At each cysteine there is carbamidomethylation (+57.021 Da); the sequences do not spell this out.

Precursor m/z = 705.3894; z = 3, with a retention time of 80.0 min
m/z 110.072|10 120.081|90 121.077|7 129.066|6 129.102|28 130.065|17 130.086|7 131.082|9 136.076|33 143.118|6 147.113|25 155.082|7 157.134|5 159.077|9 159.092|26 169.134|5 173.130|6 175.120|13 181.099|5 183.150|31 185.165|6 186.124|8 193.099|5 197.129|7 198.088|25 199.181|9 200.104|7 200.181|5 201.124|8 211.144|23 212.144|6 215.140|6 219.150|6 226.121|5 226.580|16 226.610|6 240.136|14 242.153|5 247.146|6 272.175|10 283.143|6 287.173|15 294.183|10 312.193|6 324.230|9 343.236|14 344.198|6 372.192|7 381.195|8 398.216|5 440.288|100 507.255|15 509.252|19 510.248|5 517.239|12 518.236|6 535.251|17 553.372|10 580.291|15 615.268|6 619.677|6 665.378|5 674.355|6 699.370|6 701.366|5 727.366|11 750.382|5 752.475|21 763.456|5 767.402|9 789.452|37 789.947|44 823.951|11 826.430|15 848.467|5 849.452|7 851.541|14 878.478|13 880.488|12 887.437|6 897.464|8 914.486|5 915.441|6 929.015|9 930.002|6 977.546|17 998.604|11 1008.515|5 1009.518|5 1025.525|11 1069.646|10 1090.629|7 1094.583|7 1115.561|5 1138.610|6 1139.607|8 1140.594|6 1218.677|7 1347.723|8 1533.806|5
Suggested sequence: GSIPLLWEQIVDLSYKPR
P(correct): 90%
PTMs: none | Error: -5.1 ppm | Backbone bonds with an ion: 12 of 17 | Neutral mass: 2113.146 Da | Residues the ladder does not order: G1-I3, L13-K16
Assigned peaks:
ion	m/z
imm. Y	136.076
imm. W	159.092
y1	175.120
b3-18	240.136
y2	272.175
y15^3	619.677
y11^2	674.355
y6	763.456
y12^2	767.402
y13^2	823.951
y7	878.478
y14^2	880.488
y15^2	929.015
y8	977.546
y9	1090.629
y10	1218.677
y11	1347.723
y12	1533.806

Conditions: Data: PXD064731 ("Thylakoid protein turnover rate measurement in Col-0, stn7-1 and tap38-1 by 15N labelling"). Species of origin: Arabidopsis thaliana. Conditions of this sample: strain: Col-0; genotype: wild type; treatment: 15N metabolic labelling. The protease here was trypsin. Mass spectrometer: Orbitrap Exploris 240. Fragmentation method: HCD.